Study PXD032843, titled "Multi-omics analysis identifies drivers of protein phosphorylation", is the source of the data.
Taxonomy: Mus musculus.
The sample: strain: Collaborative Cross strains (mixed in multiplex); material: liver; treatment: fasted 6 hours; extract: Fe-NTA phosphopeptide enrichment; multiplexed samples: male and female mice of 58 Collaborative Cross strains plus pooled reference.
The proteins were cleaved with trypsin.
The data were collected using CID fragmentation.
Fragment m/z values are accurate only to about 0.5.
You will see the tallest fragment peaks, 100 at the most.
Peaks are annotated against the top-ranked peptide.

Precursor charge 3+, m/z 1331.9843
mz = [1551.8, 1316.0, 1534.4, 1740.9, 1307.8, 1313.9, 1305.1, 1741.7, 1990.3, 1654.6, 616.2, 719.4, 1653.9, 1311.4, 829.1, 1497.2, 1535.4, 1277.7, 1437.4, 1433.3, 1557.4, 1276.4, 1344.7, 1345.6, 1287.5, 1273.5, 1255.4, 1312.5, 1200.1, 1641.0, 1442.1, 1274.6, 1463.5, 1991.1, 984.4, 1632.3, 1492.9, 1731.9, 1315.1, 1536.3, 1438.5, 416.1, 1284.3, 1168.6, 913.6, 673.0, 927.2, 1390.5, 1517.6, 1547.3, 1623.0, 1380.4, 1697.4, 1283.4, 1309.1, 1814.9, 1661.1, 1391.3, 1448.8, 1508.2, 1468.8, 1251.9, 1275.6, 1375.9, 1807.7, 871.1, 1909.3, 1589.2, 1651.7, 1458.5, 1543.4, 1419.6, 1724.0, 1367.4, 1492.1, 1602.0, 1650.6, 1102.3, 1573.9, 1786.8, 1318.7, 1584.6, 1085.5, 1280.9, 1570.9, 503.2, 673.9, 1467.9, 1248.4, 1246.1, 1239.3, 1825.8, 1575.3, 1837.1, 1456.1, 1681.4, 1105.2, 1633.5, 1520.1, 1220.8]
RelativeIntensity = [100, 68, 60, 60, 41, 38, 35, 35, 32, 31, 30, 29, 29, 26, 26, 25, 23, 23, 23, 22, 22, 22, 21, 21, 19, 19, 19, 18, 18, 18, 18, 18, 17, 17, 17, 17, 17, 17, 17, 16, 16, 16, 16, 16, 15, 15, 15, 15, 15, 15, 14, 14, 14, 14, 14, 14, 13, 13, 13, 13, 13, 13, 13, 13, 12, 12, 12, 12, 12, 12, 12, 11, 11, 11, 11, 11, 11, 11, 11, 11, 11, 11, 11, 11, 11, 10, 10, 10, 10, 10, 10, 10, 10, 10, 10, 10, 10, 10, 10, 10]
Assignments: y4 (416.1) | b3 (503.2) | b4 (616.2) | y9-H3PO4 (829.1) | y9 (927.2) | b8 (984.4) | b9 (1085.5) | y12-H3PO4 (1102.3) | b10-H2O (1168.6) | y13-H3PO4 (1239.3) | b11 (1273.5) | b11+i (1274.6) | b12 (1344.7) | b12+i (1345.6) | b28²⁺ (1433.3) | y15-H3PO4 (1437.4) | y15-H2O (1517.6) | b30²⁺ (1534.4) | b31²⁺ (1584.6) | y16 (1650.6) | y36-H3PO4²⁺ or b34-H2O²⁺ (1697.4) | b35-H3PO4²⁺ (1740.9)
Matches: {"(tmt)-SSVLPSALTTSAPSSAVSVVSSVDPTHASDTGGES(ph)PGSR": "high"}
Mods: a TMT 6/10/11-plex tag on the N-terminus and phosphorylation on S35 | Calculated mass: 3992.9055 Da | Error: +6.4 ppm | Explained intensity: 25% | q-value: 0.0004 | From protein: Lipopolysaccharide-responsive and beige-like anchor protein (Lrba, Q9ESE1) | Protein positions: 1736-1774 | Taxon: Mus musculus